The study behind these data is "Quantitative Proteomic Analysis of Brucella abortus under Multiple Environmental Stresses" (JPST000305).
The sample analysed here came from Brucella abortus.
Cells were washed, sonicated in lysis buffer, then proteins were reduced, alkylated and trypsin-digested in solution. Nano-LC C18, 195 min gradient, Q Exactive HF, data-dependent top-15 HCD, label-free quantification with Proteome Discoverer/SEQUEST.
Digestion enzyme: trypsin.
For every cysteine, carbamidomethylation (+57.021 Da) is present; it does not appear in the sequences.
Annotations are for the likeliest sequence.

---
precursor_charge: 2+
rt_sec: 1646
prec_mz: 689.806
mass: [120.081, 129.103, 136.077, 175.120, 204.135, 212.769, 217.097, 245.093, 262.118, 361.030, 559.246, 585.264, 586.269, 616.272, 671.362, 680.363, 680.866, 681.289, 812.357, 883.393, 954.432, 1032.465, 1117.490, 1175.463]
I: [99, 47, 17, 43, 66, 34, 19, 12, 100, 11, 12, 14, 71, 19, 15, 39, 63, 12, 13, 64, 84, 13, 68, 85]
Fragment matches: 204.135 y2 +GK; 812.357 y8; 883.393 y9 +A; 954.432 y10 +A; 1117.490 y11 +Y; 559.246 y11^2; 616.272 y12^2 +N; 262.118 b2 +FN; 681.289 b6; 1175.463 b11; 129.103 y1-H2O; 245.093 b2-NH3; 120.081 imm. F; 136.077 imm. Y
Peptide: FNYAANNSGVDGK + a sodium ion in place of a proton (+21.982 Da) (site open)
Probability: 0.90
Protein: Porin Omp2b (omp2b, Q44619) | Location: 111-123 | Protein's organism: Brucella abortus